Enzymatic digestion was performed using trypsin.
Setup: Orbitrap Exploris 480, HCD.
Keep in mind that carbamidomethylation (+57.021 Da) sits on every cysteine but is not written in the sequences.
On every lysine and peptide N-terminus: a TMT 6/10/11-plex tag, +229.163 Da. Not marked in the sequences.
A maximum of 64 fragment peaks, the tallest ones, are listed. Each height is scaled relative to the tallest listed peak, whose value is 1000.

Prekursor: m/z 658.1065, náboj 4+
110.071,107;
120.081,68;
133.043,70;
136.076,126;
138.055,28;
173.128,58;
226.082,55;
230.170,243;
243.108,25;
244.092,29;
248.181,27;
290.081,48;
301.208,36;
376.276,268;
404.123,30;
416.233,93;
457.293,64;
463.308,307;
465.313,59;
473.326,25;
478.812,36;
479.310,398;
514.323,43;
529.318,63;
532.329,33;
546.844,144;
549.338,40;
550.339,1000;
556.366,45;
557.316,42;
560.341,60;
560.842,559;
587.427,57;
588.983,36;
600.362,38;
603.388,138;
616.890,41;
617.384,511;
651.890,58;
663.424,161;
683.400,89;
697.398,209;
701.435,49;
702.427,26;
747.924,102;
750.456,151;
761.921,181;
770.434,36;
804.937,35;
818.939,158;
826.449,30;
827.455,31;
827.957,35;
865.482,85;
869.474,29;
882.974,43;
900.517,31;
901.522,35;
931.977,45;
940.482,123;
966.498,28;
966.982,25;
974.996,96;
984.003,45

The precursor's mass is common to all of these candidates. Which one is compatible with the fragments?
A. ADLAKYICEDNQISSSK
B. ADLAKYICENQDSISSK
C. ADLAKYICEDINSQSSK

Option B: ADLAKYICENQDSISSK. Counting the matched b and y ions gives 14 for A, 18 for B and 12 for C.

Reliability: 99%
Peak identities: C(cam) immonium 133.043, Y immonium 136.076, int(EN-H2O) 226.082, cleaved tag 230.170, int(NQ) 243.108, int(EN) 244.092, int(CE) 290.081, b1 301.208, y1 376.276, int(CEN) 404.123, b2 416.233, y2 463.308, b5²⁺ 479.310, b3 529.318, y3-H2O 532.329, y3 550.339, b6²⁺ 560.842, b7²⁺ 617.384, y4 663.424, b8²⁺ 697.398, y5 750.456, b9²⁺ 761.921, b10²⁺ 818.939, y6 865.482, b11²⁺ 882.974, b12-NH3²⁺ 931.977, b12²⁺ 940.482, b13-H2O²⁺ 974.996, b13²⁺ 984.003